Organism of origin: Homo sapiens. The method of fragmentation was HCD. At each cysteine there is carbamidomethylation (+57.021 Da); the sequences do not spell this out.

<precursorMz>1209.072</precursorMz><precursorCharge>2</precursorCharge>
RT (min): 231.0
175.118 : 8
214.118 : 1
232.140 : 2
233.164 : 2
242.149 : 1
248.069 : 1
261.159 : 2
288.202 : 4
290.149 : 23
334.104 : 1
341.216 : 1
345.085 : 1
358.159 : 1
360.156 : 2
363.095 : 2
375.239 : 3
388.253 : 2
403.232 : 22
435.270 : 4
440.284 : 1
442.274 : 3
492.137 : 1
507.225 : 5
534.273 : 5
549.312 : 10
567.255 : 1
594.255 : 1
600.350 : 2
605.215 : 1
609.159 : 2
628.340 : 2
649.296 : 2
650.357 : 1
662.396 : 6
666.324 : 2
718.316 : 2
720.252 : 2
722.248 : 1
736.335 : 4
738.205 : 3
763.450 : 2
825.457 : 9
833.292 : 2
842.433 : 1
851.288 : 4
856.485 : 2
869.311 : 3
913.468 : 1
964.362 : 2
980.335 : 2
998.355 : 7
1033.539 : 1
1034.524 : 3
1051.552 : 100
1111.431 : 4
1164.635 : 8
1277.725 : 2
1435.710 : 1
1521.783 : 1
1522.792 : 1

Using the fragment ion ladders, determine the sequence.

Since the precursor at m/z 1209.072 has charge 2+, its neutral mass is 2416.129 Da.

Start at 19.018 (water plus a proton) and follow the y series from the C-terminus:
y1 175.118: +156.100 = R
y2 288.202: +113.084 = L/I
y3 435.270: +147.068 = F
y4 549.312: +114.042 = N
y5 662.396: +113.084 = L/I
y6 825.457: +163.061 = Y
y8 1051.552: +226.095 = a gap that may be E + P (this step gives no order)
y9 1164.635: +113.083 = L/I
y10 1277.725: +113.090 = L/I
y12 1521.783: +244.058 = a gap that may be D + E (this step gives no order)
From: last y ion; to: whole peptide (MH+); difference: 895.35 = a gap, left open

b series, N-terminal residue first, counted from a proton (1.007):
b(n) 290.149: +289.142 = a gap, left open
b(n) 403.232: +113.083 = L/I
b(n) 534.273: +131.041 = M
b(n) 649.296: +115.023 = D
b(n) 736.335: +87.039 = S

Given the precursor mass, the b ion at 736.335 and the y ion at 1521.783 break bonds that are 160.03 apart: C(+57.02)

From these steps alone: [gap 289.142]LMDSC[gap 244.058]LL[gap 226.095]YLNFLR. I and L are not distinguished.

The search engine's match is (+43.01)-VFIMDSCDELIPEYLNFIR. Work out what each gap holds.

The gap of 289.142 is (+43.01)-VF, calculated 289.143.
The gap of 244.058 is DE, calculated 244.070.
The gap of 226.095 is PE, calculated 226.095.
Whole peptide: calculated 2416.144 Da, measured 2416.129.

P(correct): 99%
Interpreted peaks: 1051.552 -> y8; 290.149 -> b2; 403.232 -> b3; 549.312 -> y4; 825.457 -> y6; 1164.635 -> y9; 175.118 -> y1; 662.396 -> y5; 534.273 -> b4; 507.225 -> int(FIMD); 288.202 -> y2; 435.270 -> y3; 736.335 -> b6; 375.239 -> a3; 1034.524 -> y8-NH3; 233.164 -> int(FI-CO); 1277.725 -> y10; 360.156 -> int(IMD); 261.159 -> int(FI); 649.296 -> b5; 718.316 -> b6-H2O; 363.095 -> int(DSC); 334.104 -> int(MDS); 1033.539 -> y8-H2O; 492.137 -> int(SCDE); 1522.792 -> y12 isotope; 358.159 -> int(DEL); 1521.783 -> y12; 345.085 -> int(DSC-H2O); 248.069 -> int(SC)